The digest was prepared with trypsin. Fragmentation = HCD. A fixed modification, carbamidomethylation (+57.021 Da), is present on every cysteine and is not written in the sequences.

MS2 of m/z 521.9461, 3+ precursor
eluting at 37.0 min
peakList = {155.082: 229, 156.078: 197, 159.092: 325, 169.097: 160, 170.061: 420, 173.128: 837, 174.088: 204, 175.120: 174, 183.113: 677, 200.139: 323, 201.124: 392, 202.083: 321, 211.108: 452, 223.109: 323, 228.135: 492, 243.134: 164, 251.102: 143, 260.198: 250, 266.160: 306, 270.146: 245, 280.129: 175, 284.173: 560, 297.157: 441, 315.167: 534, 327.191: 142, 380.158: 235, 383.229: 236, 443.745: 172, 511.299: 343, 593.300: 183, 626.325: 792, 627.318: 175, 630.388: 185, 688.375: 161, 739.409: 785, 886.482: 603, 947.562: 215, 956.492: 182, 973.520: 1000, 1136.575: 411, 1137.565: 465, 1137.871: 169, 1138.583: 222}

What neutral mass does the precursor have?
1562.816 Da, from (m/z − 1.00728) × 3.

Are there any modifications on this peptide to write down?
No, none to report.

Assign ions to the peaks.
284.173: y2; 511.299: y4; 626.325: y5; 739.409: y6; 886.482: y7; 443.745: y7^2; 973.520: y8; 1136.575: y9; 228.135: b2; 315.167: b3; 266.160: y2-H2O; 956.492: y8-NH3; 211.108: b2-NH3; 297.157: b3-H2O; 200.139: a2; 173.128: internal SL-CO; 174.088: internal NS-CO; 183.113: internal SL-H2O; 201.124: internal SL; 202.083: internal NS; 223.109: internal YS-CO; 251.102: internal YS

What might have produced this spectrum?
LNSLYSFLDNLHK
Conf.: 0.99

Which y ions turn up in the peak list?
y2, y4, y5, y6, y7, y8 and y9.

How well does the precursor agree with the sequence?
+4.6 ppm, based on a calculated m/z of 521.9437.

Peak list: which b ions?
b2 and b3.